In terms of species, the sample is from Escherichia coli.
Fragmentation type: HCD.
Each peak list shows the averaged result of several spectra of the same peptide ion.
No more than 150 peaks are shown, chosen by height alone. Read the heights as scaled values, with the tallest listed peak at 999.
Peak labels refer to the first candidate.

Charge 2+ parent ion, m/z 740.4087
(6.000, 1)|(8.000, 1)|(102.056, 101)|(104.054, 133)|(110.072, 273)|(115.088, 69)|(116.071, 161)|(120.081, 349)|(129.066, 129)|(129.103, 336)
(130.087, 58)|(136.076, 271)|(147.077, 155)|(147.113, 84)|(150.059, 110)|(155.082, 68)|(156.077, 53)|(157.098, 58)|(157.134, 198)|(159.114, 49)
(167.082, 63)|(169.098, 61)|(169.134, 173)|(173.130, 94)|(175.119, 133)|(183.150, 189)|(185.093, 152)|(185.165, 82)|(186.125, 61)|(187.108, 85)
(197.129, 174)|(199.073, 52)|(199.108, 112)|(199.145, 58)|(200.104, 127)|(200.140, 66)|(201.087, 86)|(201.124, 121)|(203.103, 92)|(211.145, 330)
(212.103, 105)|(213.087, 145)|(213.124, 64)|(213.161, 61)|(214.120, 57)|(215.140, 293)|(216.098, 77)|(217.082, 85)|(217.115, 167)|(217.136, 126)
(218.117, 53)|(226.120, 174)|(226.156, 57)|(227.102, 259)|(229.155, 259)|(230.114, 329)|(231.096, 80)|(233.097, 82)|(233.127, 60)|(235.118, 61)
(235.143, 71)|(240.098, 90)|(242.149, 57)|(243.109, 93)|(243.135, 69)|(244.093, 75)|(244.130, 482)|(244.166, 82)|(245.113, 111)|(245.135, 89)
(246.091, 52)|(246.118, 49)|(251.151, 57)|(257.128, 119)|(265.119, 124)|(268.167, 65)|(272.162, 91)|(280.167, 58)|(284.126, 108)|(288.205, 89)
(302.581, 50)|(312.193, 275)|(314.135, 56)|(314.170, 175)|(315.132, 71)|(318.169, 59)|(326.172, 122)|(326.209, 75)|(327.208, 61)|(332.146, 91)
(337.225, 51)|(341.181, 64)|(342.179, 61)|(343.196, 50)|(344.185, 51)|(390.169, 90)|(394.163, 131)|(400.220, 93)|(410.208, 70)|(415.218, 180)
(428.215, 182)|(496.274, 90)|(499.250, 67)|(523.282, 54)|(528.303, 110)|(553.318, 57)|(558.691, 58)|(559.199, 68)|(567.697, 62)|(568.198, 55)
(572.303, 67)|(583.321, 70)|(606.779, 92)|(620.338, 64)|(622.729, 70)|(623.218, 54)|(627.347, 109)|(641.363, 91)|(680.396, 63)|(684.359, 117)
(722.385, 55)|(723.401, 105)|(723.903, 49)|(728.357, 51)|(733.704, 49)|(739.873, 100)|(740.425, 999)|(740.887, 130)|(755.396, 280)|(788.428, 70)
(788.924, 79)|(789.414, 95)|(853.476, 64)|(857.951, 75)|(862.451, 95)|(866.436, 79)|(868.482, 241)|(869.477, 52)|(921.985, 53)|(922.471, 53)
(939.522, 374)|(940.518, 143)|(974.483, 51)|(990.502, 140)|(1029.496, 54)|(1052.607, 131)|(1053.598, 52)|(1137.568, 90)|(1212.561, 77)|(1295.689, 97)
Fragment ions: {"175.119": "y1 +R", "553.318": "y4 +IHQ", "684.359": "y5 +M", "755.396": "y6 +A", "868.482": "y7 +I", "939.522": "y8 +A", "1052.607": "y9 +L", "1295.689": "y12 +GDA", "242.149": "b3 +AIG", "428.215": "b5 +DA", "410.208": "b5-H2O", "523.282": "b6-H2O", "157.134": "a2", "400.220": "a5", "104.054": "immonium M", "110.072": "immonium H", "869.477": "y7 13C", "940.518": "y8 13C", "1053.598": "y9 13C"}
Possible identities: {"AIGDALAIAMIHQR": 0.99}
Modified residues: none
Theoretical neutral mass: 1478.8028 Da
Matched intensity: 16%
Order not fixed by the main ion series: A1-I2, D4-A5, I11-Q13